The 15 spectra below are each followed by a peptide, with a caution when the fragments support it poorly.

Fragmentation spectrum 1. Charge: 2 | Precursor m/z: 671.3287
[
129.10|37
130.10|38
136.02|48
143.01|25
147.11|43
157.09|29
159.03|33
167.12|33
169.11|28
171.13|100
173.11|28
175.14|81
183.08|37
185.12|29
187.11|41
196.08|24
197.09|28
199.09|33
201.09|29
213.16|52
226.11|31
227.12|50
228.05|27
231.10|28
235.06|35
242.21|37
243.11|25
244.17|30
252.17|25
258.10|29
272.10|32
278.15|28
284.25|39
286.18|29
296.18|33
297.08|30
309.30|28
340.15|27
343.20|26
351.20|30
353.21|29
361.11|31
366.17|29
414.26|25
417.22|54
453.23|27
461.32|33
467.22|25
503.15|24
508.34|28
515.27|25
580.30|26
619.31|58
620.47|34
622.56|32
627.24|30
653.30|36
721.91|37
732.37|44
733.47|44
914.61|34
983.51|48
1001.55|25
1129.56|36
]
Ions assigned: no ion series assigned
Sequences that fit: none found
Measured neutral mass: 1340.643 Da

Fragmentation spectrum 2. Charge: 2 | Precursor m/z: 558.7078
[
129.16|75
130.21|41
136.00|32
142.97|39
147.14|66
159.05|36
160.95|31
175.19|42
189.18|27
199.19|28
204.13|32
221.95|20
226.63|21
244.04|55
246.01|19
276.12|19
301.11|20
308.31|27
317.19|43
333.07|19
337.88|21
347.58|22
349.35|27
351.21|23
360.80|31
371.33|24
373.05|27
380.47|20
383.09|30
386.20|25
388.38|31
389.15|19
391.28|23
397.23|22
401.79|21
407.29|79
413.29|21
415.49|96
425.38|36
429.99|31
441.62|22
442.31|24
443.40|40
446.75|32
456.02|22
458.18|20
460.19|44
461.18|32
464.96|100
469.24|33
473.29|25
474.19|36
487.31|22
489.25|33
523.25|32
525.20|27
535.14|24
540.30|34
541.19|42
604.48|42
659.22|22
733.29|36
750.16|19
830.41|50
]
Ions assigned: 147.14 (y1), 349.35 (y3), 535.14 (y5), 464.96 (y8²⁺), 189.18 (b2), 129.16 (y1-H2O), 733.29 (y7-H3PO4), 830.41 (y8-H3PO4), 397.23 (b4-H2O), 541.19 (b6-H3PO4), 750.16 (b7-H2O), 160.95 (a2)
Sequences that fit:
* STPES(ph)GESDK (0.98)
Formula: C40H66N11O24P
Calculated monoisotopic mass: 1115.4020 Da
Matched intensity: 24%
Protein: OTU domain-containing protein 7B (Otud7b, B2RUR8)
Organism: Mus musculus
Measured neutral mass: 1115.401 Da

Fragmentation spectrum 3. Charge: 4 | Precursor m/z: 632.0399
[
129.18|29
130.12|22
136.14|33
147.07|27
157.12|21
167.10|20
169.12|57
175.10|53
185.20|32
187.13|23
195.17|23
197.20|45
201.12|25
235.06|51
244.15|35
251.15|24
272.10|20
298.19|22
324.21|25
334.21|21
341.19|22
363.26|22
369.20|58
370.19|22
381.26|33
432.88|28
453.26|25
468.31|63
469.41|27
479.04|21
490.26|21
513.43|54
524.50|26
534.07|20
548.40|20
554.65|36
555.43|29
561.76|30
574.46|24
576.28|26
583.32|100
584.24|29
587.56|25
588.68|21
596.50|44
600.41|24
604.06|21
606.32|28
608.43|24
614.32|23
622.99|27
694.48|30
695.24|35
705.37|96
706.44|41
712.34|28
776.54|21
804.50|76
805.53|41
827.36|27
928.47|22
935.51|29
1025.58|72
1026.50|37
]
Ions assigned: 175.10 (y1), 369.20 (y3), 185.20 (y3²⁺), 468.31 (y4), 583.32 (y5), 712.34 (y6), 827.36 (y7), 928.47 (y8), 1025.58 (y9), 513.43 (y9²⁺), 614.32 (y11²⁺), 197.20 (b2), 334.21 (b3), 576.28 (b5), 705.37 (b6), 804.50 (b7), 935.51 (b8), 600.41 (b10²⁺), 169.12 (a2), 548.40 (a5), 469.41 (y4 M+1), 584.24 (y5 M+1), 706.44 (b6 M+1), 805.53 (b7 M+1), 1026.50 (y9 M+1)
Sequences that fit:
* VPHLEEVMS(ph)PVTTPTDEDVGHR (0.65)
* VPHLEEVMSPVTT(ph)PTDEDVGHR (0.30)
The doubt is over which residue is modified.
Protein: Protein Aster-B (Gramd1b, Q80TI0)
Organism: Mus musculus
Measured neutral mass: 2524.130 Da

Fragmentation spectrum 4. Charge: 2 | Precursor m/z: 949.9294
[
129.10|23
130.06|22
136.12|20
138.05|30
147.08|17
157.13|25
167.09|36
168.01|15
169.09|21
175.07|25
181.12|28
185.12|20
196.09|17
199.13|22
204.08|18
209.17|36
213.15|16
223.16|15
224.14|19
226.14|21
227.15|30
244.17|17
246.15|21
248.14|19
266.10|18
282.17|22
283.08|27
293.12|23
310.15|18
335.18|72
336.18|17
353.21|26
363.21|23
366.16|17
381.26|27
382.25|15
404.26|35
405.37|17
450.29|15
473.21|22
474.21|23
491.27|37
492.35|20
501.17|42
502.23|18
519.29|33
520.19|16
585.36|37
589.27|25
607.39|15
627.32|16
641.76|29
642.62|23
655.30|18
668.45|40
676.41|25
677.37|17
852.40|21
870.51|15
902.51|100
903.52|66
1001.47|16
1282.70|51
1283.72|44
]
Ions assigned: 147.08 (y1), 404.26 (y4), 676.41 (y7), 902.51 (y9), 1001.47 (y10), 501.17 (y10²⁺), 1282.70 (y13), 209.17 (b2), 266.10 (b3), 353.21 (b4), 450.29 (b5), 129.10 (y1-H2O), 335.18 (b4-H2O), 519.29 (b6-H3PO4), 181.12 (a2), 248.14 (b3-H2O or y2), 589.27 (y6 or a6), 903.52 (y9 M+1), 1283.72 (y13 M+1)
Sequences that fit:
* (pyro)-QPGSPS(ph)PPSVPESGQGVTK (0.85)
* (pyro)-QPGS(ph)PSPPSVPESGQGVTK (0.10)
The doubt is over which residue is modified.
Formula: C78H124N21O32P
Calculated monoisotopic mass: 1897.8459 Da
Matched intensity: 41%
Protein: Zinc finger protein 385A (Znf385a, Q8VD12)
Organism: Mus musculus
Measured neutral mass: 1897.844 Da

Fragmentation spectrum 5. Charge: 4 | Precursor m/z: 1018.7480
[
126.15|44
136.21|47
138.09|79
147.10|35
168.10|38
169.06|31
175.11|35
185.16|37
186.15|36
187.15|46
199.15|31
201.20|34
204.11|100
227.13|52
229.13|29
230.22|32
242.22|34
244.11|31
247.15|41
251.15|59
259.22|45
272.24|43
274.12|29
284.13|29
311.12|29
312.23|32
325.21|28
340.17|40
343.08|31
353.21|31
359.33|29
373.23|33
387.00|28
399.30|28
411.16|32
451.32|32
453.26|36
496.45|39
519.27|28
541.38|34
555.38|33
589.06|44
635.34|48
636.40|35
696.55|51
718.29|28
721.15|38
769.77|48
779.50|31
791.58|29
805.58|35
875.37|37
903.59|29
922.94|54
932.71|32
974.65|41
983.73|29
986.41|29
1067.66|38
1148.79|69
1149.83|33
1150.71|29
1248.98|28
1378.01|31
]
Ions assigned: no ion series assigned
Sequences that fit: none found
Measured neutral mass: 4070.963 Da

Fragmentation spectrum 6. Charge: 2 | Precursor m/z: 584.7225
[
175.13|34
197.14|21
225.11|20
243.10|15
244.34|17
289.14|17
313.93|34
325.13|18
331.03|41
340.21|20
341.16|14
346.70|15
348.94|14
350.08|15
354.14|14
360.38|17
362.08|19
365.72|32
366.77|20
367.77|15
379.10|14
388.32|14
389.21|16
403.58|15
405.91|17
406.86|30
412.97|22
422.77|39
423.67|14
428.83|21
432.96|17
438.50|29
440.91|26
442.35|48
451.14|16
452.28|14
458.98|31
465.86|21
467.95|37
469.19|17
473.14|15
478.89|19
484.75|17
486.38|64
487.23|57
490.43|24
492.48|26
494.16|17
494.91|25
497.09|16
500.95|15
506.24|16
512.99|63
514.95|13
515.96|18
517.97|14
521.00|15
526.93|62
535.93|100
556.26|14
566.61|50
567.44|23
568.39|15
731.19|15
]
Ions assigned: 175.13 (y1), 331.03 (y2), 225.11 (b2), 440.91 (b4), 731.19 (y6-H3PO4), 535.93 (parent-H3PO4²⁺)
Sequences that fit:
* HSDTDS(ph)DRR (0.80)
* HSDT(ph)DSDRR (0.15)
The doubt is over which residue is modified.
Protein: Translocation protein SEC62 (Sec62, Q8BU14)
Organism: Mus musculus
Measured neutral mass: 1167.430 Da

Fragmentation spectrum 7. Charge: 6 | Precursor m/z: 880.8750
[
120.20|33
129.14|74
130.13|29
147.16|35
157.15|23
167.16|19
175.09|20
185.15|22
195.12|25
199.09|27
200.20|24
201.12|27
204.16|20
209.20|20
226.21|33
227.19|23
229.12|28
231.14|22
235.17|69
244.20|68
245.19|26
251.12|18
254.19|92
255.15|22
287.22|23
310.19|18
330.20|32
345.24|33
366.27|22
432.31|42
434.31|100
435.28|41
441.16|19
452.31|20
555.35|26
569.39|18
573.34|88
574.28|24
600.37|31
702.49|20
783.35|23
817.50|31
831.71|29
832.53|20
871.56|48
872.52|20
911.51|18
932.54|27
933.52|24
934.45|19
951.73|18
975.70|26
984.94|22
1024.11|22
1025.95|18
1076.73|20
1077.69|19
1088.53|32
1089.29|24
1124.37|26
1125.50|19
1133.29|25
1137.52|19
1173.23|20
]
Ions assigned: no ion series assigned
Sequences that fit: unidentified
Measured neutral mass: 5279.206 Da

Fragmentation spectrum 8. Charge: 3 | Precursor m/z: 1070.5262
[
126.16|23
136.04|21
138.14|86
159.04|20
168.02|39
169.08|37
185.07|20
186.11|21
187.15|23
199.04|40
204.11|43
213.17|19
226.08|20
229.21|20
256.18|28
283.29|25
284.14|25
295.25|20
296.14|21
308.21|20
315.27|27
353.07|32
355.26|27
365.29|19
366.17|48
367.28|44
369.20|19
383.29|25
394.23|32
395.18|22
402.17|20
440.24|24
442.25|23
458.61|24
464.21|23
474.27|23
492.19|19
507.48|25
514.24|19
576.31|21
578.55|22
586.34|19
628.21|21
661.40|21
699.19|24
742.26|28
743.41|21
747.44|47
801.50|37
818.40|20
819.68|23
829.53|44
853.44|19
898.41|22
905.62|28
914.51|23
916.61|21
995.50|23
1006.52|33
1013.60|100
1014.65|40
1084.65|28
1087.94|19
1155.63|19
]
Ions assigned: no ion series assigned
Sequences that fit: none found
Measured neutral mass: 3208.557 Da

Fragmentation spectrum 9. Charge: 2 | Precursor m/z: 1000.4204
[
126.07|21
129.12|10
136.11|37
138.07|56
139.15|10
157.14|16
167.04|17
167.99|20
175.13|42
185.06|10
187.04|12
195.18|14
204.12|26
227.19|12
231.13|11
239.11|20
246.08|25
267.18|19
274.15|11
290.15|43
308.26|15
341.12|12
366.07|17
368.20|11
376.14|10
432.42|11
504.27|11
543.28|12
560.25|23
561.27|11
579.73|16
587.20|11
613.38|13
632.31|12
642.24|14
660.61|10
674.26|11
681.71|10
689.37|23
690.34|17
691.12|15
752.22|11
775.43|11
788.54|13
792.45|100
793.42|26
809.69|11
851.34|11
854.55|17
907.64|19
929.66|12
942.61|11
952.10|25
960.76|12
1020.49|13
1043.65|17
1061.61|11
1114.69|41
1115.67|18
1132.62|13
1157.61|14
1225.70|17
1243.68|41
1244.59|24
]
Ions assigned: 175.13 (y1), 246.08 (y2), 432.42 (y4), 560.25 (y5), 689.37 (y6), 308.26 (b3), 788.54 (b7), 157.14 (y1-H2O), 543.28 (y5-NH3), 1114.69 (y11-H3PO4), 1243.68 (y12-H3PO4), 290.15 (b3-H2O), 504.27 (b5-H2O), 136.11 (imm. Y), 561.27 (y5 M+1), 1115.67 (y11-H3PO4 M+1), 1244.59 (y12-H3PO4 M+1)
Sequences that fit:
* GSYLTHEAS(ph)GLDEQGEAR (0.85)
* GSYLT(ph)HEASGLDEQGEAR (0.10)
The doubt is over which residue is modified.
Formula: C79H123N24O35P
Calculated monoisotopic mass: 1998.8320 Da
Matched intensity: 34%
Protein: Cell adhesion molecule 4 (Cadm4, Q8R464)
Organism: Mus musculus
Measured neutral mass: 1998.826 Da

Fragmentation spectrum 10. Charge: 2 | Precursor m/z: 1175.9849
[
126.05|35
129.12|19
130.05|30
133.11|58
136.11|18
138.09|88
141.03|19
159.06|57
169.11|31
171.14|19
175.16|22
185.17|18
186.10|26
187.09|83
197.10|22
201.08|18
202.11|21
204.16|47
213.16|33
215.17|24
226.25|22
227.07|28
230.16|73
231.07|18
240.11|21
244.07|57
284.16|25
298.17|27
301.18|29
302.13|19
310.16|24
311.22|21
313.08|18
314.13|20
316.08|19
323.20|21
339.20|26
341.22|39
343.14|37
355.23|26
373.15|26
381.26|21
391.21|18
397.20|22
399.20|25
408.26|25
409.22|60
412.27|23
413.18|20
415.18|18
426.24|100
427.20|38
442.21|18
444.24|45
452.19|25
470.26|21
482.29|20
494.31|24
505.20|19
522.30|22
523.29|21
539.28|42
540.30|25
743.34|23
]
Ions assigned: no ion series assigned
Sequences that fit: no reliable match
Measured neutral mass: 2349.955 Da

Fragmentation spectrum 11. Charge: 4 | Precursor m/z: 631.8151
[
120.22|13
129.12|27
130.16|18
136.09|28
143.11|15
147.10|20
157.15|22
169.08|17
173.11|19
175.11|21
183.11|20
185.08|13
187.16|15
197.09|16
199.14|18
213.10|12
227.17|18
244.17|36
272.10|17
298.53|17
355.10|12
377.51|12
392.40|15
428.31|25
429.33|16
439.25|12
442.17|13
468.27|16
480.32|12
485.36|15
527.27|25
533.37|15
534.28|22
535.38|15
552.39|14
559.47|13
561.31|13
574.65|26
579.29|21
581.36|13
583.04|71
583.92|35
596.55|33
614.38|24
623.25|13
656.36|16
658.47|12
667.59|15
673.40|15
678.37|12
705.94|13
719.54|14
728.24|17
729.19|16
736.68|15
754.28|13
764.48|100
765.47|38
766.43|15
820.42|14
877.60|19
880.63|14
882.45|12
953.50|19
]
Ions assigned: 175.11 (y1), 428.31 (y4), 596.55 (y6), 764.48 (y8), 877.60 (y9), 197.09 (b3²⁺), 754.28 (b6), 882.45 (b7), 953.50 (b8), 157.15 (y1-H2O), 656.36 (b6-H3PO4), 880.63 (b17-H3PO4²⁺), 765.47 (y8 M+1)
Sequences that fit:
* KS(ph)PTMEQAVQTASAHLPAPAPVGR (0.70)
* KSPT(ph)MEQAVQTASAHLPAPAPVGR (0.30)
The doubt is over which residue is modified.
Protein: Protein LSM14 homolog A (Lsm14a, Q8K2F8)
Organism: Mus musculus
Measured neutral mass: 2523.231 Da

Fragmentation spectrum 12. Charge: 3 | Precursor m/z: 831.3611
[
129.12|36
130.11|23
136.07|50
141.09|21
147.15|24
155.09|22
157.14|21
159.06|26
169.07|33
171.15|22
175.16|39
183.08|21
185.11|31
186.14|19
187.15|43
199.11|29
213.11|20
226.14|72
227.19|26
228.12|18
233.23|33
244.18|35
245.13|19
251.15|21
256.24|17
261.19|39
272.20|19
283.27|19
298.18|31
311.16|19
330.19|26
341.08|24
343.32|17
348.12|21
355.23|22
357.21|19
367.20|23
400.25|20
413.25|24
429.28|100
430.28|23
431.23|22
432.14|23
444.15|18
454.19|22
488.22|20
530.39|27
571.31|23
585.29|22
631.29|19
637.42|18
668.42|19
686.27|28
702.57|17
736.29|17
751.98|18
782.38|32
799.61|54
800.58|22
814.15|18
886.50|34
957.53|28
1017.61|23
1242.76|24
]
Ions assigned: 147.15 (y1), 261.19 (y2), 429.28 (y4), 530.39 (y5), 631.29 (y6), 702.57 (y7), 799.61 (y8), 400.25 (y8²⁺), 886.50 (y9), 1017.61 (y10), 1242.76 (y12), 175.16 (b2), 129.12 (y1-H2O), 157.14 (b2-H2O), 357.21 (b4-H2O), 244.18 (b3-H2O or y2-NH3), 136.07 (imm. Y), 430.28 (y4 M+1), 800.58 (y8 M+1)
Sequences that fit:
* SSSLDMTPYST(ph)PQMSPATTPANK (0.40)
* SSSLDMT(ph)PYSTPQMSPATTPANK (0.35)
* SSSLDMTPYS(ph)TPQMSPATTPANK (0.15)
The doubt is over which residue is modified.
Protein: GTPase-activating protein and VPS9 domain-containing protein 1 (Gapvd1, Q6PAR5)
Organism: Mus musculus
Measured neutral mass: 2491.061 Da

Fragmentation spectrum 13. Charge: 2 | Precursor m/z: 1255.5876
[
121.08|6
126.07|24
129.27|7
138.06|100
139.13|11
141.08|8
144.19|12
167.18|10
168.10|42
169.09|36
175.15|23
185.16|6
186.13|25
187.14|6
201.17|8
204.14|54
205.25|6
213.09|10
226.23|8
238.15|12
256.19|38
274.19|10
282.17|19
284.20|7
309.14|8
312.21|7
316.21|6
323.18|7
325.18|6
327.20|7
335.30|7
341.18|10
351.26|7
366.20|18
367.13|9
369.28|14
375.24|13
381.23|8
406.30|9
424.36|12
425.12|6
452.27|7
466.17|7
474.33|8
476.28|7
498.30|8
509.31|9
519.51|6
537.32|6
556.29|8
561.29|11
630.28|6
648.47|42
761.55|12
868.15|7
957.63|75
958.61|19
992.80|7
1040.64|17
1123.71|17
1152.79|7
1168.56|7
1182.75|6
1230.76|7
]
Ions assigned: no ion series assigned
Sequences that fit: unassigned
Measured neutral mass: 2509.161 Da

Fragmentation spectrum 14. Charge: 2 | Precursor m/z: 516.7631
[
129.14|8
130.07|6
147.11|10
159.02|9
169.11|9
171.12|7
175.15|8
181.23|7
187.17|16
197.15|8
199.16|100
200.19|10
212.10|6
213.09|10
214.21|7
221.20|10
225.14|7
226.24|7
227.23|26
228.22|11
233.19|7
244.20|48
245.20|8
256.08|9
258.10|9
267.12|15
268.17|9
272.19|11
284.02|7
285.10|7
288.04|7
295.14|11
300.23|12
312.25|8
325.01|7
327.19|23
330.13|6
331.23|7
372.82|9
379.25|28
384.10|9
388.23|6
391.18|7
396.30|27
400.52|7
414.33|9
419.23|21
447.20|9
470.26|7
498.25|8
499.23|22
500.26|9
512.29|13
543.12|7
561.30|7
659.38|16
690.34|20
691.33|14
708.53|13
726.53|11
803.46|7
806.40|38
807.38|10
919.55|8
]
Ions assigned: 147.11 (y1), 244.20 (y2), 512.29 (y4), 659.38 (y5), 330.13 (y5²⁺), 806.40 (y6), 919.55 (y7), 227.23 (b2), 129.14 (y1-H2O), 327.19 (y3-H3PO4), 414.33 (y4-H3PO4), 561.30 (y5-H3PO4), 199.16 (a2), 807.38 (y6 M+1)
Sequences that fit:
* ILFFST(ph)PK (0.90)
* ILFFS(ph)TPK (0.10)
The doubt is over which residue is modified.
Formula: C48H74N9O14P
Calculated monoisotopic mass: 1031.5093 Da
Matched intensity: 39%
Protein: 26S proteasome non-ATPase regulatory subunit 8 (Psmd8, Q9CX56)
Organism: Mus musculus
Measured neutral mass: 1031.512 Da

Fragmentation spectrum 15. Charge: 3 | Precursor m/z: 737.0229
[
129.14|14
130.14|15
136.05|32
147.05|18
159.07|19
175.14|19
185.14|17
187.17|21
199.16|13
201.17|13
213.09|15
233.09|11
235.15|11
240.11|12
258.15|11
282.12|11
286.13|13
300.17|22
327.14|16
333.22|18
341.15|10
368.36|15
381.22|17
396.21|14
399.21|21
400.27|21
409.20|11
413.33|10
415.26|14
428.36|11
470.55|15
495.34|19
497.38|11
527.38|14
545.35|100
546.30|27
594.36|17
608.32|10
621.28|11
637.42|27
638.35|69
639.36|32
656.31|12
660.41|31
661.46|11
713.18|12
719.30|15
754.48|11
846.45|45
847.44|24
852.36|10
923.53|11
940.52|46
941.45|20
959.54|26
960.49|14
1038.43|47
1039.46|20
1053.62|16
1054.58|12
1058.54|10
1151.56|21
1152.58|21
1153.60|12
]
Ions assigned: 147.05 (y1), 333.22 (y3), 545.35 (y5), 660.41 (y6), 846.45 (y7), 959.54 (y8), 1058.54 (y9), 852.36 (b8), 923.53 (b9), 1038.43 (b10), 1151.56 (b11), 129.14 (y1-H2O), 130.14 (y1-NH3), 396.21 (b4-H3PO4), 495.34 (b5-H3PO4), 754.48 (b8-H3PO4), 413.33 (b9-H3PO4²⁺), 940.52 (b10-H3PO4), 1053.62 (b11-H3PO4), 527.38 (b11-H3PO4²⁺ or y5-H2O), 159.07 (imm. W), 546.30 (y5 M+1), 661.46 (y6 M+1), 847.44 (y7 M+1), 941.45 (b10-H3PO4 M+1), 960.49 (y8 M+1), 1039.46 (b10 M+1), 1054.58 (b11-H3PO4 M+1)
Sequences that fit:
* GRIS(ph)VGSDADLVIWDPDSVK (0.85)
* GRISVGS(ph)DADLVIWDPDSVK (0.10)
The doubt is over which residue is modified.
Formula: C93H150N25O35P
Calculated monoisotopic mass: 2208.0464 Da
Matched intensity: 51%
Protein: Dihydropyrimidinase-related protein 2 (Dpysl2, O08553)
Organism: Mus musculus
Measured neutral mass: 2208.047 Da

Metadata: Derived from Mus musculus. MS used: Orbitrap Fusion Lumos. Fragment masses are of low resolution, good to about 0.5 m/z.